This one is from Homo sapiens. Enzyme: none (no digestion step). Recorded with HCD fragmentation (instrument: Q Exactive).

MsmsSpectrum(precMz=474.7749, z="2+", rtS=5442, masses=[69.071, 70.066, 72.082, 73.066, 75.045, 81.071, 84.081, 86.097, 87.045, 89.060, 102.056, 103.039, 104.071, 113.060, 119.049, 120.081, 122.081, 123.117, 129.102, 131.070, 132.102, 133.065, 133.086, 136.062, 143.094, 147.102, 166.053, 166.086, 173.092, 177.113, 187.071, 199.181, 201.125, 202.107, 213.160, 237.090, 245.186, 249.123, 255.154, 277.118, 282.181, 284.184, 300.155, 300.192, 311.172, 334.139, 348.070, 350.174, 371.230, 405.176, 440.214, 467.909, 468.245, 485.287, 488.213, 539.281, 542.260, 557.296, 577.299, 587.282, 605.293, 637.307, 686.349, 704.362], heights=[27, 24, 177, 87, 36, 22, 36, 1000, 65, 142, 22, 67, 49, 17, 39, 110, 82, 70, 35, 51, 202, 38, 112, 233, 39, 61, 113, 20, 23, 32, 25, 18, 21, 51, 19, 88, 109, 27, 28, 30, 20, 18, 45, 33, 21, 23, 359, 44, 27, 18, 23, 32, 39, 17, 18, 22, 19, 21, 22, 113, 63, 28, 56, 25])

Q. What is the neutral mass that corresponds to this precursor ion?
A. Evaluating 2 × (m/z − 1.00728) gives 947.535 Da.

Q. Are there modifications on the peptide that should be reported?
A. None.

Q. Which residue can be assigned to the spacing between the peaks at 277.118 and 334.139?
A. The gap amounts to 57.021; the matching residue is glycine (G) at residue mass 57.021.

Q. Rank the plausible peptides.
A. FEGATVVIL
Estimated confidence: high

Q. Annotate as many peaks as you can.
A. 72.082 imm(V); 86.097 imm(L/I); 102.056 imm(E); 120.081 imm(F); 132.102 y1; 173.092 int. AT; 187.071 int. EG; 201.125 int. TV; 213.160 int. VI; 245.186 y2; 249.123 a2; 277.118 b2; 282.181 int. TVV-H2O; 300.192 int. TVV; 334.139 b3; 371.230 int. ATVV; 405.176 b4; 488.213 b5-H2O; 577.299 a6; 587.282 b6-H2O; 605.293 b6; 686.349 b7-H2O; 704.362 b7

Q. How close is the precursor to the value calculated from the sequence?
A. Using the theoretical m/z of 474.7737, one obtains an error of +2.6 ppm.

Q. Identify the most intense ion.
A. That peak, m/z 86.097, is imm(L/I): the immonium ion of leucine or isoleucine.

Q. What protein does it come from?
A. Protein AAR2 homolog (AAR2, Q9Y312), residues 16 to 24.

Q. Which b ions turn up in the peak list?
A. b2, b3, b4, b6 and b7.